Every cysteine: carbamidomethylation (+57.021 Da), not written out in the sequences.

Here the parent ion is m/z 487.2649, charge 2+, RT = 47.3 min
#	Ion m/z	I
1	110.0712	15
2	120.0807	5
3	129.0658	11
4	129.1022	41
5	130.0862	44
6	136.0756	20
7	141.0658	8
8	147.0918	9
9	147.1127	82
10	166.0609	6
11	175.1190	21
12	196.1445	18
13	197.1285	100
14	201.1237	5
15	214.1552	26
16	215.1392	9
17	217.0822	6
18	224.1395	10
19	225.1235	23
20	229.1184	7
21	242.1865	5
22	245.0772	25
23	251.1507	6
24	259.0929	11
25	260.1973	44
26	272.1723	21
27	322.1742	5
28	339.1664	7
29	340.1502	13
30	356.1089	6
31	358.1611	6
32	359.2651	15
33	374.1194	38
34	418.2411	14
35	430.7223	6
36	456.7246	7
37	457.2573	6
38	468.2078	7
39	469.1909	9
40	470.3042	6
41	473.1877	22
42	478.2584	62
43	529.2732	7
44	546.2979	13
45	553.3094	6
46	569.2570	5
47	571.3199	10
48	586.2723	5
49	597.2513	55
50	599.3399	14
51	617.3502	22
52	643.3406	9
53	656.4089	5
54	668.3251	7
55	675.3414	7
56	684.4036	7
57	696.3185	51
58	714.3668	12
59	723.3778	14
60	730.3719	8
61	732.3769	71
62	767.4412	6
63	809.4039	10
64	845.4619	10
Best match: QLDEEVIK (confident)
Chemical formula: C42H72N10O16
Error: +2.5 ppm
Share of listed intensity explained: 65%
Bonds covered: 6 of 7
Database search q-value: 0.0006
Measured neutral mass: 972.515 Da
Marked peaks:
| m/z | ion |
|---|---|
| 147.11 | y(1) |
| 732.38 | y(6) |
| 478.26 | precursor-H2O 2+ |
| 597.25 | b(5)-H2O |
| 696.32 | b(6)-H2O |
| 130.09 | y(1)-NH3 |
| 260.20 | y(2) |
| 129.10 | y(1)-H2O |
| 374.12 | int(DEE) |
| 214.16 | a(2) |
| 245.08 | int(DE) |
| 225.12 | b(2)-NH3 |
| 617.35 | y(5) |
| 473.19 | int(DEEV) |
| 359.27 | y(3) |
| 599.34 | y(5)-H2O |
| 340.15 | b(3)-NH3 |
| 714.37 | y(6)-H2O |
| 259.09 | int(EE) |
| 809.40 | b(7)-H2O |
| 845.46 | y(7) |
| 224.14 | b(2)-H2O |
| 469.19 | b(4)-NH3 |
| 229.12 | int(LD) |
| 339.17 | b(3)-H2O |
| 468.21 | b(4)-H2O |
| 356.11 | int(DEE-H2O) |
| 358.16 | int(LDE) |
| 217.08 | int(DE-CO) |
| 201.12 | int(LD-CO) |
| 242.19 | y(2)-H2O |

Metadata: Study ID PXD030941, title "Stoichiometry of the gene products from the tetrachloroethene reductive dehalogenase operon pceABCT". The specimen is from Dehalobacter restrictus. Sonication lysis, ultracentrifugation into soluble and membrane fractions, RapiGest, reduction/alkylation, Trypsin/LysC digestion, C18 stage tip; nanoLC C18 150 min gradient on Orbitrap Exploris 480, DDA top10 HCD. Proteins were proteolysed with trypsin. Instrument = Orbitrap Exploris 480; fragmentation = HCD.